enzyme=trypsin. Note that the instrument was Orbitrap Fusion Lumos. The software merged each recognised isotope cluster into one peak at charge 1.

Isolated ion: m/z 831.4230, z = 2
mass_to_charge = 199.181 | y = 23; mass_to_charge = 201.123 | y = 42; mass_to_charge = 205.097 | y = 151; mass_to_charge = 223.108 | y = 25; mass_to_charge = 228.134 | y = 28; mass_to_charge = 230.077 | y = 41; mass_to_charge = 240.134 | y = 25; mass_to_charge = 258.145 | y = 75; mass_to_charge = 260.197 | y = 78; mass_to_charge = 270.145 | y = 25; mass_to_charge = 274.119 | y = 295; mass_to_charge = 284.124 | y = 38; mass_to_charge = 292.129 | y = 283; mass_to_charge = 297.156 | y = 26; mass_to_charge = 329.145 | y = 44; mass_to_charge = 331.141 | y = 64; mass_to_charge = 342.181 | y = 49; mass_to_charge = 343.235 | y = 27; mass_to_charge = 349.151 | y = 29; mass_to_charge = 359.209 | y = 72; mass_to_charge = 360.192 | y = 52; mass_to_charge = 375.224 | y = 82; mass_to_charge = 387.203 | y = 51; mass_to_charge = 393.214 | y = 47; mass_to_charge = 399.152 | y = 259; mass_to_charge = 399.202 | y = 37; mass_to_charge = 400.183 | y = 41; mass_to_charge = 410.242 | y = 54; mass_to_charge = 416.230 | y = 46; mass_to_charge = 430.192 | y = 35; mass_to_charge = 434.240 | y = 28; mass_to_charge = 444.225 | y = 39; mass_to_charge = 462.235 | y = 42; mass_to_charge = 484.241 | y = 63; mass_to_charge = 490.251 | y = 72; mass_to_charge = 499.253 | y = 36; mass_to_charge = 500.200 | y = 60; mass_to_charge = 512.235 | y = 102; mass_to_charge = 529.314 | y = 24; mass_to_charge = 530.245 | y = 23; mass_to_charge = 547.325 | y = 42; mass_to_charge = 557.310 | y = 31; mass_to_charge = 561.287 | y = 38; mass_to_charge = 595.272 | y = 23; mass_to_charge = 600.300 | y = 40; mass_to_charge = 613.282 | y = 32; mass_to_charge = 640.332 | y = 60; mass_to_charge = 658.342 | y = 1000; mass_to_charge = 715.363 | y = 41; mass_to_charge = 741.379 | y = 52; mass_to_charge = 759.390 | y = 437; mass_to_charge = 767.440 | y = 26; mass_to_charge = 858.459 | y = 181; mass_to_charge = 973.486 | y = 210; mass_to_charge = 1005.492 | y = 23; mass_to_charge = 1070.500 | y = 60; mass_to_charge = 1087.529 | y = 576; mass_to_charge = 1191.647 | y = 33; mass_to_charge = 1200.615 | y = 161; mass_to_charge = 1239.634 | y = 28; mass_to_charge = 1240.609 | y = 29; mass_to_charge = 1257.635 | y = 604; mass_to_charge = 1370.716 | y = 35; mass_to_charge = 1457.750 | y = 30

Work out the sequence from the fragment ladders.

Precursor m/z 831.4230, charge 2+, neutral mass 1660.831 Da.

y-ion series, C-terminus onward, starting at 19.018 (water plus a proton):
y2 260.197: +241.179 = a gap (could be K + L/I, in either order)
y3 375.224: +115.027 = D
y4 490.251: +115.027 = D
y5 561.287: +71.036 = A
y6 658.342: +97.055 = P
y7 759.390: +101.048 = T
y8 858.459: +99.069 = V
y9 973.486: +115.027 = D
y10 1087.529: +114.043 = N
y11 1200.615: +113.086 = L/I
y12 1257.635: +57.020 = G
y13 1370.716: +113.081 = L/I
y14 1457.750: +87.034 = S
Delta (MH+ - last y): 204.09 = a gap (could be F + G, in either order)

b ladder, read from the N-terminal end, beginning with a proton (1.007):
b2 205.097: +204.090 = a gap (could be F + G, in either order)
b3 292.129: +87.032 = S
b5 462.235: +170.106 = a gap (could be A + V, or G + L/I, in either order)

Result: [204.090 Da]SLGLNDVTPADD[241.179 Da], incomplete where a mass is shown. L stands for leucine or isoleucine, which have the same mass.

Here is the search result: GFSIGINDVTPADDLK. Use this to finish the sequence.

The gap of 204.090 is GF, calculated 204.090.
The gap of 241.179 is LK, calculated 241.179.
The peptide's calculated mass is 1660.831 Da.

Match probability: 99%
Peak labels: 201.123 internal SI, 205.097 b2, 228.134 internal IN, 230.077 internal ND, 240.134 internal SIG-H2O, 258.145 internal SIG, 260.197 y2, 270.145 internal TPA, 274.119 b3-H2O, 284.124 internal PAD, 292.129 b3, 329.145 internal NDV, 375.224 y3, 387.203 b4-H2O, 399.152 internal PADD, 400.183 internal GIND, 430.192 internal NDVT, 434.240 a5, 444.225 b5-H2O, 462.235 b5, 490.251 y4, 512.235 internal PADDL, 557.310 b6-H2O, 561.287 y5, 640.332 y6-H2O, 658.342 y6, 741.379 y7-H2O, 759.390 y7, 858.459 y8, 973.486 y9, 1070.500 y10-NH3, 1087.529 y10, 1200.615 y11, 1239.634 y12-H2O, 1240.609 y12-NH3, 1257.635 y12, 1370.716 y13, 1457.750 y14